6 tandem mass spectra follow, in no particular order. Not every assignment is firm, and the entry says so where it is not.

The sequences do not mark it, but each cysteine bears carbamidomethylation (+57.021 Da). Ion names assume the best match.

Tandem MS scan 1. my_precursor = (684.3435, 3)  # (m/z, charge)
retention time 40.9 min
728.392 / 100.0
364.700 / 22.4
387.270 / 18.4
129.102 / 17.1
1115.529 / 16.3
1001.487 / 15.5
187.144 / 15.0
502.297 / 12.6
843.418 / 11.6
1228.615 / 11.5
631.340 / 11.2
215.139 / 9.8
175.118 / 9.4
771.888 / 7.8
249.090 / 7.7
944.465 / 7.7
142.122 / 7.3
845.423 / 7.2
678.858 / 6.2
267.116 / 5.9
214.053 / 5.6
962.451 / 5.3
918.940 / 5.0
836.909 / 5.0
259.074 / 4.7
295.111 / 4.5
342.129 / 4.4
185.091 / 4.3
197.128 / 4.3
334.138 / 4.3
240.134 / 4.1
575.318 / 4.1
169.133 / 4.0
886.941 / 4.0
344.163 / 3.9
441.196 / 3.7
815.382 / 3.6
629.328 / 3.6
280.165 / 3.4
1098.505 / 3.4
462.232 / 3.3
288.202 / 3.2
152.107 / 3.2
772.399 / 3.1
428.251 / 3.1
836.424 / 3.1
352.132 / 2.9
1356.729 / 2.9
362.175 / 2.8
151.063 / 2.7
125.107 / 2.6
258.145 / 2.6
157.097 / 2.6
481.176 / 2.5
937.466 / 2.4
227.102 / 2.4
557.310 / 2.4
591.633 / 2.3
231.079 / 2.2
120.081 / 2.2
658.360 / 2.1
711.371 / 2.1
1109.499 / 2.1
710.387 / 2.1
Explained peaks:
728.392: y6
364.700: y6^2+
387.270: y3
1115.529: y10
1001.487: y9
187.144: a2
502.297: y4
843.418: y7
1228.615: y11
631.340: y5
215.139: b2
175.118: y1
771.888: y14^2+
249.090: int TM(ox)
944.465: y8
845.423: y15^2+
678.858: y12^2+
267.116: int M(ox)F-CO
918.940: y16^2+
836.909: y15-NH3^2+
295.111: int M(ox)F
342.129: int DPE
197.128: b2-H2O
334.138: int FGE
240.134: int EK-H2O
886.941: y16-CH4SO^2+
344.163: b3-H2O
441.196: int PEDV
1098.505: y10-NH3
462.232: int FGEK
288.202: y2
428.251: int GEKL
836.424: y15-H2O^2+
352.132: int M(ox)FG
362.175: b3
258.145: int EK
481.176: int M(ox)FGE
227.102: int PE
231.079: int TM(ox)-H2O
120.081: F immonium
711.371: y6-NH3
710.387: y6-H2O
Leading candidate: LTM(ox)FGEKLNGTDPEDVIR 99%

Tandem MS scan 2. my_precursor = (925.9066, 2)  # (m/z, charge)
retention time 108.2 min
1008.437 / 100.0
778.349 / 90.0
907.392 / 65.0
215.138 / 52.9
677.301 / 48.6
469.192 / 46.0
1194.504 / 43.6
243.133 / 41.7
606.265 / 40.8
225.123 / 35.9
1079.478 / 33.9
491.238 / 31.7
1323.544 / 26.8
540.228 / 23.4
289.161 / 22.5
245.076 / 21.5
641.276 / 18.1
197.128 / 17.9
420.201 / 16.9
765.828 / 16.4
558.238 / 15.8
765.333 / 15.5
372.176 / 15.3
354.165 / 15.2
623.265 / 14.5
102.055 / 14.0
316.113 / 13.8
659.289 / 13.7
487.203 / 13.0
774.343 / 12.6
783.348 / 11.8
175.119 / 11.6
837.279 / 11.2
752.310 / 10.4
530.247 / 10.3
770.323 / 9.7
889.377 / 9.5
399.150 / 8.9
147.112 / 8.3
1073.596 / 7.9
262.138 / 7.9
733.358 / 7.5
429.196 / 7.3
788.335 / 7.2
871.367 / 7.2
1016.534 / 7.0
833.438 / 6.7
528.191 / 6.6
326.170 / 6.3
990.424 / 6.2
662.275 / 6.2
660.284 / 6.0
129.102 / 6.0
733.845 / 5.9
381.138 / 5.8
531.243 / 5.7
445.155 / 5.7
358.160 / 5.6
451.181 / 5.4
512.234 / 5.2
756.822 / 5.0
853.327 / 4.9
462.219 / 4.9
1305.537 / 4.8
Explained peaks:
1008.437: y9
778.349: y7
907.392: y8
215.138: int EL-CO
677.301: y6
1194.504: y11
243.133: int EL
606.265: y5
225.123: int EL-H2O
1079.478: y10
491.238: y4
1323.544: y12
289.161: y2
245.076: int ED
420.201: y3
372.176: int ELE
354.165: int ELE-H2O
102.055: E immonium
316.113: int EDA
659.289: y6-H2O
487.203: int ELED
175.119: y1
889.377: y8-H2O
429.196: int LEDA
990.424: y9-H2O
662.275: y12^2+
358.160: int LED
1305.537: y12-H2O
Leading candidate: QRELEDATETADAMNR as its M+1 isotope 80% / Q(deam)RELEDATETADAMNR 5%

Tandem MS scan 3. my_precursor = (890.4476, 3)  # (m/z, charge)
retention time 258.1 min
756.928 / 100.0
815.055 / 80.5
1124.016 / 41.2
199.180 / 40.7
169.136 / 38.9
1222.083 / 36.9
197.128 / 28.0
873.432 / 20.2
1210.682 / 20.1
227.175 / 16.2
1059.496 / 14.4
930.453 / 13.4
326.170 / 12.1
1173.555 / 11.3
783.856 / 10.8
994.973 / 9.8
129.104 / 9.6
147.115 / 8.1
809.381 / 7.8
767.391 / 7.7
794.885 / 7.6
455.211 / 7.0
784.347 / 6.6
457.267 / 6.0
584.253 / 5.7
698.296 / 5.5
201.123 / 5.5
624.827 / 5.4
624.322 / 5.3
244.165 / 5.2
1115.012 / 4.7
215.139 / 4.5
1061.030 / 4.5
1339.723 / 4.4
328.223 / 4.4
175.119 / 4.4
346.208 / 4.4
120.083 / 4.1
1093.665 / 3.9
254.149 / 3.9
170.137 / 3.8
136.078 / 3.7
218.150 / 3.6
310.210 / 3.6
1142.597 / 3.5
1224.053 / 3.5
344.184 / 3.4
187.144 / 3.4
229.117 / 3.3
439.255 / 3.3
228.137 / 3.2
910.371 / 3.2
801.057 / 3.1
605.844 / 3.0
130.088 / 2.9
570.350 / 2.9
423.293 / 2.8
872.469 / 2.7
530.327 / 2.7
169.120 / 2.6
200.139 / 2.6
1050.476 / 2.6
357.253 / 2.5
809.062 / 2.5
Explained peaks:
815.055: y22^3+
1124.016: y20^2+
199.180: a2
1222.083: y22^2+
873.432: y16^2+
227.175: b2
1059.496: y19^2+
930.453: y17^2+
326.170: int PVE
1173.555: y21^2+
994.973: y18^2+
147.115: y1
767.391: y14^2+
455.211: int PVEE
584.253: int PVEEE
698.296: int PVEEEN
201.123: y2-NH3
1115.012: y20-H2O^2+
346.208: y4
120.083: F immonium
218.150: y2
310.210: int IPV
439.255: int IPVE
130.088: y1-NH3
423.293: b4
530.327: y6
200.139: y2-H2O
Leading candidate: IIPVEEENPDFWNRQ(deam)AAEALGAAK 50% / IIPVEEENPDFWN(deam)RQAAEALGAAK 50%

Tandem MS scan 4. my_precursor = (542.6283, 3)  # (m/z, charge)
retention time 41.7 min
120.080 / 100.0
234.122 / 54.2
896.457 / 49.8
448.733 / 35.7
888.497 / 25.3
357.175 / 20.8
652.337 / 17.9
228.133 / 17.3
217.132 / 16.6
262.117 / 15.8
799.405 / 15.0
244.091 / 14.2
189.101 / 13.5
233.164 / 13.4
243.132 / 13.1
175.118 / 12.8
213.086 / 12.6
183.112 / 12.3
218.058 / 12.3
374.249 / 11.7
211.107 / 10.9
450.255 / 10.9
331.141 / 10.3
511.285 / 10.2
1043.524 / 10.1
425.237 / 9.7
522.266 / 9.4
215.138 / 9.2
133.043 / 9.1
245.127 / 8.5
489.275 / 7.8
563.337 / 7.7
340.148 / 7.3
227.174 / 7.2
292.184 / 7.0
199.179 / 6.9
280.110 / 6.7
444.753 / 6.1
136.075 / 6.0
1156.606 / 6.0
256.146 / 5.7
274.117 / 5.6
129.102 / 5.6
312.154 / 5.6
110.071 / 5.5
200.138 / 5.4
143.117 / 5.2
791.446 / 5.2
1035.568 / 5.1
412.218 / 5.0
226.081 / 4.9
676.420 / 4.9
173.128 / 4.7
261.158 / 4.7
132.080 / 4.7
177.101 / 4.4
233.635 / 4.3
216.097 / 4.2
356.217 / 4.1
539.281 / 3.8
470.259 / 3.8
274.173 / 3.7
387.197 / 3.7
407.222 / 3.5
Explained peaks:
120.080: F immonium
896.457: y7
448.733: y7^2+
357.175: b3
652.337: y5
228.133: b2
217.132: int FP-CO
799.405: y6
244.091: int NE
233.164: int LF-CO
243.132: int EI
175.118: y1
374.249: y3
211.107: b2-NH3
1043.524: y8
522.266: y8^2+
215.138: int EI-CO
245.127: int FP
489.275: y4
340.148: b3-NH3
227.174: int IL
199.179: int IL-CO
136.075: Y immonium
1156.606: y9
200.138: a2
226.081: int NE-H2O
261.158: int LF
216.097: int NE-CO
356.217: int EIL
470.259: b4
Leading candidate: LNEILFPFYDAKR 99%

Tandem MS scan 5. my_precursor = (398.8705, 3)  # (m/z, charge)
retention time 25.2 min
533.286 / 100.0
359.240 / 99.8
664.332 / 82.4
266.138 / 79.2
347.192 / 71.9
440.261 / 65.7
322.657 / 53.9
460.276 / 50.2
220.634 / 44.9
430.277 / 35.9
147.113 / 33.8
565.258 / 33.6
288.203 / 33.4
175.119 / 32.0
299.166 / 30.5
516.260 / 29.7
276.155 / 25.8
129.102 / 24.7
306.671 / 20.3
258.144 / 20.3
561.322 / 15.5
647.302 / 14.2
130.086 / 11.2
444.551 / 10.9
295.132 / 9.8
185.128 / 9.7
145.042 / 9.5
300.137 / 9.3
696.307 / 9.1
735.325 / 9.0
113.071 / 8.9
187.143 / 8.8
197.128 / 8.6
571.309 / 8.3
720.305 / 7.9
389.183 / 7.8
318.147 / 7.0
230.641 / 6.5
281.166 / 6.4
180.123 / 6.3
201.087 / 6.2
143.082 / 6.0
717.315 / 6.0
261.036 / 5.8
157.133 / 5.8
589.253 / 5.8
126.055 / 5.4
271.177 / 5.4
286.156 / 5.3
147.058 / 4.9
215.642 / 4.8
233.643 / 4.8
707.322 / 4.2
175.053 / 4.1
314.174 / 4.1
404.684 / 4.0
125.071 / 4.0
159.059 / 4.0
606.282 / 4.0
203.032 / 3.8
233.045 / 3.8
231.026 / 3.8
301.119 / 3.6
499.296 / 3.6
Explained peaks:
347.192: y3
460.276: y4
147.113: y1
276.155: y2
129.102: y1-H2O
258.144: y2-H2O
130.086: y1-NH3
735.325: b7
230.641: y4^2+
717.315: b7-H2O
Leading candidate: (carb)-DVTTAFGIAEK 90%

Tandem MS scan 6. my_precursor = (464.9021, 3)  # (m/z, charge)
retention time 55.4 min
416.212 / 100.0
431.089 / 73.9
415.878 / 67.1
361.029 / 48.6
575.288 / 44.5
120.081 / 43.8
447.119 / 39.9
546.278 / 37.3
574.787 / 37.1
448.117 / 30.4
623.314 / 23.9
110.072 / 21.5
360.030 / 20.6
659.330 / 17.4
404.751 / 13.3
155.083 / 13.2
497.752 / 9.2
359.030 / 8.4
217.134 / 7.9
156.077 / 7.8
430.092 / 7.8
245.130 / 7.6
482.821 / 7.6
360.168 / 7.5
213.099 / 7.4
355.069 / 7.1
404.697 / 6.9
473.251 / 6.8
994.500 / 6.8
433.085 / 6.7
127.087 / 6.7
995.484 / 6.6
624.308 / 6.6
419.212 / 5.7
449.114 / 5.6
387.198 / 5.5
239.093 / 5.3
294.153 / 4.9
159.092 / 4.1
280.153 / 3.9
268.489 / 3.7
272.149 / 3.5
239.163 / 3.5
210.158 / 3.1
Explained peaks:
416.212: y11^3+ iso1
415.878: y11^3+
575.288: y10^2+ iso1
120.081: F immonium
546.278: y9^2+
574.787: y10^2+
623.314: y11^2+
110.072: H immonium
659.330: y5
497.752: y8^2+
217.134: a2
156.077: y1
245.130: b2
360.168: y3
213.099: y2
473.251: y4
994.500: y8
159.092: W immonium
Leading candidate: FPGPPTHWLFGH 99%

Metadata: The biological material was derived from Homo sapiens. These are HCD spectra.